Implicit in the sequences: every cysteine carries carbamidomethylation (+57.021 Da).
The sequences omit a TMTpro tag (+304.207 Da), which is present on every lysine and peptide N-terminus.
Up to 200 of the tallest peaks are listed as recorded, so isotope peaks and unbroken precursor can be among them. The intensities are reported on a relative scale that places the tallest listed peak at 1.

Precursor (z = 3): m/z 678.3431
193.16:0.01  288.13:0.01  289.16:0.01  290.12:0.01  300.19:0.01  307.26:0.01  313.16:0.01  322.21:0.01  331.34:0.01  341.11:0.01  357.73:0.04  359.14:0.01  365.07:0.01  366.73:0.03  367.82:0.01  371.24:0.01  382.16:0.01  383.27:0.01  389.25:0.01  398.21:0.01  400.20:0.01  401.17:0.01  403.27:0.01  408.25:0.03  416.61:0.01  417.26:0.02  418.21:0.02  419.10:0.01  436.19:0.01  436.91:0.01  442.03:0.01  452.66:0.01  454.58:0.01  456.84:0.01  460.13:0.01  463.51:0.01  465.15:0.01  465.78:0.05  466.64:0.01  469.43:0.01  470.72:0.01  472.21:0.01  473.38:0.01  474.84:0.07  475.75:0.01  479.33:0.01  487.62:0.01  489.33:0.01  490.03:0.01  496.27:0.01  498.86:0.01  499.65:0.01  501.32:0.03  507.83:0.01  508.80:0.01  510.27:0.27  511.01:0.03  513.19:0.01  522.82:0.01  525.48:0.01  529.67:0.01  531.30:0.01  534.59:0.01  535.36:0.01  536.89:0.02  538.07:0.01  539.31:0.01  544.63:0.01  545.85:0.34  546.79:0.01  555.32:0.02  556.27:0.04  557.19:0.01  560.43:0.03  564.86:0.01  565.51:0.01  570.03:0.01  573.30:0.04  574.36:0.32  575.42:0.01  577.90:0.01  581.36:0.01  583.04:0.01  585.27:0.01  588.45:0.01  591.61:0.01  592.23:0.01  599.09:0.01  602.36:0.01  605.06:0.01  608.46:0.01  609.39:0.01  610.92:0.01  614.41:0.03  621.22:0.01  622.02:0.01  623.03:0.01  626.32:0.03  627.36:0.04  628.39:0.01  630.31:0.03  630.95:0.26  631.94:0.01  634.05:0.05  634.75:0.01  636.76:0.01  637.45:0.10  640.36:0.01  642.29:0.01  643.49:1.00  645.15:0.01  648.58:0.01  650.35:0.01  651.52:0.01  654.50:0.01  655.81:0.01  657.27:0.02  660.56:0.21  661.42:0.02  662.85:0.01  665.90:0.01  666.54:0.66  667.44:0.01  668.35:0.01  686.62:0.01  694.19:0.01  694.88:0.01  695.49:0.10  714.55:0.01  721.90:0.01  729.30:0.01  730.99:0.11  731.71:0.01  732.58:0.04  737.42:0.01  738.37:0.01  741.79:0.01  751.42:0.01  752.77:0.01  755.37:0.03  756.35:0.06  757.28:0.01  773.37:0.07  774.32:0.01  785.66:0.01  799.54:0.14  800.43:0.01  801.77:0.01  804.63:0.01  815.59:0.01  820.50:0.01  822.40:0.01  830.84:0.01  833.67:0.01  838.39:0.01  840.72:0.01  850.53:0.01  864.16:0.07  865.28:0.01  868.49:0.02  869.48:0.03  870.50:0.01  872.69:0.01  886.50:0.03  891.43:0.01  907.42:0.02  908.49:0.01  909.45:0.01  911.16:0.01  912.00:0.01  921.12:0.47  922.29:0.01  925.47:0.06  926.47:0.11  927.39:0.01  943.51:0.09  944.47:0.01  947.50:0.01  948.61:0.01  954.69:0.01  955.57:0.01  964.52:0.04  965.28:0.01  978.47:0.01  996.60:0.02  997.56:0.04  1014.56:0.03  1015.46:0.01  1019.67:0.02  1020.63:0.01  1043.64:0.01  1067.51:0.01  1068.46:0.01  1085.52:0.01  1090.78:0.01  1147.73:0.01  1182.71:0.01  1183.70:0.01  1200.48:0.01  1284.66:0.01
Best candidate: IAATATDAAGLEAHENSS
Assignment confidence: 0.99
Bond coverage: 11 of 17; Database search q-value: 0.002; Protein's organism: Streptomyces venezuelae; Neutral mass: 2032.007 Da; Stretches of unproven order: I1-A3, T4-A5, T6-A8, H14-E15
Fragment ions:
ion	m/z
b8(2+)	510.27
b9-18(2+)	536.89
b9(2+)	545.85
y5-18	555.32
y5-17	556.27
y5-17 iso1	557.19
b3	560.43
y5	573.30
b10(2+)	574.36
y6-18	626.32
y6-17	627.36
y6-17 iso1	628.39
b11(2+)	630.95
b4-18	643.49
b12(2+)	695.49
b13(2+)	730.99
b5	732.58
y7-18	755.37
y7-17	756.35
y7-17 iso1	757.28
y7	773.37
y7 iso1	774.32
b14(2+) or y17-18(2+)	799.54
b15(2+)	864.16
y8-17	869.48
y8-17 iso1	870.50
y8	886.50
b16(2+)	921.12
y9-18	925.47
y9-17	926.47
y9-17 iso1	927.39
y9	943.51
y9 iso1	944.47
b17(2+)	964.52
y10-17	997.56
y10	1014.56
y10 iso1	1015.46
b8	1019.67
b8 iso1	1020.63

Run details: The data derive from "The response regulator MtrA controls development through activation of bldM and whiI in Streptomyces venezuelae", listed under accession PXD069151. Sample source (organism): Streptomyces venezuelae. Recorded for this sample: strain: NRRL B-65442; material: mycelium from agar colonies; time: 5 days; mixed channels: wild type and mtrA deletion, each on MYM agar and R2YE agar; genome: NZ_CP018074.1. Enzymatic digestion was performed using trypsin. Measured on Orbitrap Eclipse (CID). MS2 resolution: low (0.5 m/z tolerance).